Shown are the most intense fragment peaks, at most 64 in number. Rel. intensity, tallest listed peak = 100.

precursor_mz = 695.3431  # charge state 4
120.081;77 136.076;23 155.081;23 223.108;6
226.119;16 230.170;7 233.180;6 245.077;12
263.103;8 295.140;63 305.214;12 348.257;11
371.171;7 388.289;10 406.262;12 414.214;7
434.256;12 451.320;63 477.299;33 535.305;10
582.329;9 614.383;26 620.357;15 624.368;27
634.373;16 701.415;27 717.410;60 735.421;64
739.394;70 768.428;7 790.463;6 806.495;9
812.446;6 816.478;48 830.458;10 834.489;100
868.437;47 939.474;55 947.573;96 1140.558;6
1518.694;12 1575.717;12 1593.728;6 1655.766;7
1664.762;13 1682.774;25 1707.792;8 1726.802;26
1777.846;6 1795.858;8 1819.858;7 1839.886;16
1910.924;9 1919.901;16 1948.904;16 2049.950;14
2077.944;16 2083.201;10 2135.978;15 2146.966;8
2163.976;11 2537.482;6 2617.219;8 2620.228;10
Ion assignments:
y1	451.320
y2	614.383
y3	701.415
y4	830.458
y11	1655.766
y12	1726.802
y13	1839.886
y14	1910.924
b1	406.262
b2	477.299
b3	624.368
b4	739.394
b5	868.437
b6	939.474
b11	1518.694
b14	1819.858
b15	1948.904
b16	2077.944
y4-H2O	812.446
b17-H2O	2146.966
a16	2049.950
internal DE	245.077
internal FD	263.103
immonium F	120.081
immonium Y	136.076
tag ion	305.214
Best match: (tmtpro)-TAFDEAIAELDTLSEESYK(tmtpro), carrying a calcium ion in place of two protons (+37.947 Da) at an undetermined site
ID confidence: very likely
Taxon: Rattus norvegicus

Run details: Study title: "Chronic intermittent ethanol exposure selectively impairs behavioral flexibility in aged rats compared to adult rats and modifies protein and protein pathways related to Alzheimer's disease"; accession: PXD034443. The biological source of the sample is Rattus norvegicus. Sample details: material: hippocampus; time: aged (70 weeks old at start); tmt mix: ethanol gavage and water gavage rats; fraction: 17. Digestion: trypsin. The mass spectrometer was Q Exactive HF.